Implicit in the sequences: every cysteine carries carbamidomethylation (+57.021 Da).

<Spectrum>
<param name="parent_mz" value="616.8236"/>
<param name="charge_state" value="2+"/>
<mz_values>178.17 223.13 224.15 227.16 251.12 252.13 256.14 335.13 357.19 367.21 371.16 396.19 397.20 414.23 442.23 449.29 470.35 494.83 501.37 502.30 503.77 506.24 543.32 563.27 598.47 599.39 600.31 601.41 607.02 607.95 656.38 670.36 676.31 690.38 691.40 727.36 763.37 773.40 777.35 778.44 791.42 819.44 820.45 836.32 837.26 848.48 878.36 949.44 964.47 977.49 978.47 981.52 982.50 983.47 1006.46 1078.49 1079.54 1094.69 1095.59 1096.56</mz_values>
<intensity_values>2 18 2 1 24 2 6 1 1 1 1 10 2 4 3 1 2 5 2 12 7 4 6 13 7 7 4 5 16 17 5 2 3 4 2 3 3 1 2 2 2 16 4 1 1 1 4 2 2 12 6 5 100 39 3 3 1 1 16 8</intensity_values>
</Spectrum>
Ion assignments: y2 335.13 | a4 442.23 | y9++ 503.77 | y4 506.24 | y5 563.27 | prec-H2O++ 607.95 | b6 670.36 | y6 676.31 | b7 727.36 | y7 763.37 | y8 878.36 | y9 1006.46
Leading candidate: LLKDSLGGNCR
Match probability: 90%
Modified residues: only the fixed ones | Elemental formula: C50H89N17O17S | Matched intensity: 14% | Bond coverage: 7 of 10 | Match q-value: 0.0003 | Neutral mass: 1231.633 Da | Residues whose order the peaks leave open: G8-N9, C10-R11

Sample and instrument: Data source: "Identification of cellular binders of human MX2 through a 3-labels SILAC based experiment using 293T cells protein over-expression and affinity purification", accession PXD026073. Sampled organism(s): Homo sapiens. The study searches for cellular proteins that bind the interferon-induced antiviral protein MX2 in human 293T cells. Tagged MX2, MX1, the MX2 R11-13A mutant, GFP or GFP fused to the MX2 amino-terminal domain, or empty vector were over-expressed in cells labelled by 3-plex SILAC, affinity purified, pooled and compared by binding protein ratios. The proteins underwent trypsin digestion. Spectrometer: LTQ Orbitrap Velos. Low-resolution MS/MS; allow 0.5 m/z on fragment masses.